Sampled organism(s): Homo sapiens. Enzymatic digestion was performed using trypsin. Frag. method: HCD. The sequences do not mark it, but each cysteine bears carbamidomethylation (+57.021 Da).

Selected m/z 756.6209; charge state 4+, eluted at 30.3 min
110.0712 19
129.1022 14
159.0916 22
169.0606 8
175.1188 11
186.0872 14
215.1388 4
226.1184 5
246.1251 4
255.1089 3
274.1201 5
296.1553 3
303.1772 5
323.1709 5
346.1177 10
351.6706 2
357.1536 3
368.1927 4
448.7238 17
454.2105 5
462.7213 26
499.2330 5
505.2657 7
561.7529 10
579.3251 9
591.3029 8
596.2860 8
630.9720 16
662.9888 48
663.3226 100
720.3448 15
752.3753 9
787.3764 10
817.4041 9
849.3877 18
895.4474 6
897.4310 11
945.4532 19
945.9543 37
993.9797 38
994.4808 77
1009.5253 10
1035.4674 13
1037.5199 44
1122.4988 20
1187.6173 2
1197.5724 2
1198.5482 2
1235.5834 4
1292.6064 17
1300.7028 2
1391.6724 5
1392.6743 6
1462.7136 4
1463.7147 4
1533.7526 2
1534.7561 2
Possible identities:
1. GQCIKEAHLPPGAMAAVGLSWEECKQR [very high, 99%]
Calculated mass: 3022.4576 Da | Error: -1.0 ppm | Matched intensity: 84% | Backbone bonds with an ion: 18 of 26 | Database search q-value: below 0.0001 | From protein: Fatty acid synthase (FASN, P49327) | Observed mass: 3022.454 Da
Peaks accounted for: H immonium = 110.0712, W immonium = 159.0916, b2-NH3 = 169.0606, y1 = 175.1188, b2 = 186.0872, PGA internal = 226.1184, CI-CO internal = 246.1251, CI internal = 274.1201, y4 2+ = 296.1553, y2 = 303.1772, PPGA internal = 323.1709, b3 = 346.1177, y5-H2O 2+ = 351.6706, b8-NH3 2+ = 454.2105, b8 2+ = 462.7213, PGAMAA internal = 499.2330, y8 2+ = 561.7529, y4 = 591.3029, y18 3+ = 662.9888, y18 3+ isotope = 663.3226, y5 = 720.3448, b7 = 787.3764, y6 = 849.3877, y17 2+ = 945.4532, y17 2+ isotope = 945.9543, y18 2+ = 993.9797, y18 2+ isotope = 994.4808, a9 = 1009.5253, y7 = 1035.4674, b9 = 1037.5199, y8 = 1122.4988, y9 = 1235.5834, y10 = 1292.6064, y11 = 1391.6724, y11 isotope = 1392.6743, y12 = 1462.7136, y12 isotope = 1463.7147, y13 = 1533.7526, y13 isotope = 1534.7561